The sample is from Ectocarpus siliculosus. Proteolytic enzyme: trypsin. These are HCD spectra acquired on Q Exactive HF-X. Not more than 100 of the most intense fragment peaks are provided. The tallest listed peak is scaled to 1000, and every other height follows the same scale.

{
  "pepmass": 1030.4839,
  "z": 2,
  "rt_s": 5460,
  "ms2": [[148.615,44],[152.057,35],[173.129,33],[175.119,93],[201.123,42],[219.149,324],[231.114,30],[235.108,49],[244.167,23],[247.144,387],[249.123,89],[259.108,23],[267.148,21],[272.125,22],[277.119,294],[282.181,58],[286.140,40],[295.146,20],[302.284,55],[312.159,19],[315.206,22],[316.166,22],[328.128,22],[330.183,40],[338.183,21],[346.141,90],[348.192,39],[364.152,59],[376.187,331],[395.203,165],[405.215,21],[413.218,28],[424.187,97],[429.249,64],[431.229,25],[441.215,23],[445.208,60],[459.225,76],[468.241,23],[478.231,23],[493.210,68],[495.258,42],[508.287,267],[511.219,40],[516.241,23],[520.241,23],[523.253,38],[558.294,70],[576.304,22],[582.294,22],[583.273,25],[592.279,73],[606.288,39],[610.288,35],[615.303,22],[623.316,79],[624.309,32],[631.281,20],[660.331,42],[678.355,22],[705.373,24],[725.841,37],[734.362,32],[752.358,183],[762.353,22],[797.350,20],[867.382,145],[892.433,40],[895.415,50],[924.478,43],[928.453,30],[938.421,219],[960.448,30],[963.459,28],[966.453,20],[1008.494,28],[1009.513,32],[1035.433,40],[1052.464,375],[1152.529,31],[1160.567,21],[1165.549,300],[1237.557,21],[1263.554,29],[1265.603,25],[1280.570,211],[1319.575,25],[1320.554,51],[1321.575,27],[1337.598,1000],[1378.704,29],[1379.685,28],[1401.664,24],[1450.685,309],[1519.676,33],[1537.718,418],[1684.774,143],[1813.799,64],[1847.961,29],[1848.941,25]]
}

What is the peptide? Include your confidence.
VFEFSLGDLNADEDLGYR
How sure: 0.99

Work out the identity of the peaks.
175.119: y1 +R; 338.183: y2 +Y; 395.203: y3 +G; 508.287: y4 +L; 623.316: y5 +D; 752.358: y6 +E; 867.382: y7 +D; 938.421: y8 +A; 1052.464: y9 +N; 1165.549: y10 +L; 583.273: y10(2+); 1280.570: y11 +D; 1337.598: y12 +G; 1450.685: y13 +L; 725.841: y13(2+); 1537.718: y14 +S; 1684.774: y15 +F; 1813.799: y16 +E; 247.144: b2 +VF; 376.187: b3 +E; 523.253: b4 +F; 610.288: b5 +S; 895.415: b8 +LGD; 1008.494: b9 +L; 606.288: y5-NH3; 1035.433: y9-NH3; 1263.554: y11-NH3; 1319.575: y12-H2O; 1320.554: y12-NH3; 592.279: b5-H2O; 219.149: a2; 348.192: a3; 495.258: a4; 582.294: a5; 173.129: int(SL-CO); 201.123: int(SL); 235.108: int(FS); 249.123: int(FE-CO); 259.108: int(FE-H2O); 277.119: int(FE); 286.140: int(LGD); 346.141: int(EFS-H2O); 364.152: int(EFS); 405.215: int(FSLG); 424.187: int(FEF); 511.219: int(FEFS)

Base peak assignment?
m/z 1337.598 is labelled y12, which refers to the last 12 residues (GDLNADEDLGYR), charge 1+.